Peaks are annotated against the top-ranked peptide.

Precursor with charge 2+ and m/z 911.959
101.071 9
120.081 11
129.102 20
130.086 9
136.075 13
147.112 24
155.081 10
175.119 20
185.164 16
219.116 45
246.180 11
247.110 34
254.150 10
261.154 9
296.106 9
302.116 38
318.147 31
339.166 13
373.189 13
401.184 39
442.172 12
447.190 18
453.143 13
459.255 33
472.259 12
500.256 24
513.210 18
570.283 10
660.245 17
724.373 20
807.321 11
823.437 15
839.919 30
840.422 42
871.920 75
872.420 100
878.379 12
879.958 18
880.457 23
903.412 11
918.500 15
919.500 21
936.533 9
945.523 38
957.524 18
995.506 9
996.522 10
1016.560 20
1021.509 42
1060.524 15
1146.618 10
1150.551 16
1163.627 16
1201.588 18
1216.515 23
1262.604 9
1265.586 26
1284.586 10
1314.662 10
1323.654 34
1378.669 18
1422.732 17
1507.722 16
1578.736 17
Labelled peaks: y1 147.112, y2 246.180, y9 945.523, y10 1016.560, y11 1163.627, y12 1323.654, y13 1422.732, b2 155.081, b3 302.116, b4 401.184, b5 500.256, b8 878.379, y1-H2O 129.102, y1-NH3 130.086, a4 373.189, a5 472.259, parent-CH4SO 2+ 879.958, imm(F) 120.081, parent-CH4SO 2+ M+1 880.457
Rank 1: PGM(ox)VVC(cam)FAPTGLTTEVK
Match confidence: 0.95
Could also be: n/a
Calculated monoisotopic mass: 1821.9005 Da
Explained intensity: 29%
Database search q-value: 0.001
Observed mass: 1821.903 Da

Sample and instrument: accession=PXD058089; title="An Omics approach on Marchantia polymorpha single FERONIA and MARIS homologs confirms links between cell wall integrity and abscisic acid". Species: Marchantia polymorpha. Conditions of this sample: run type: fraction series; material: thallus with rhizoids; pooled conditions: Tak-1, Tak-2, Mpfer-1, Mpmri-1; extract: strong cation exchange fractionation; fraction: SCX fraction 5. Digestion was done with trypsin. Which instrument and fragmentation? Q Exactive Plus and HCD.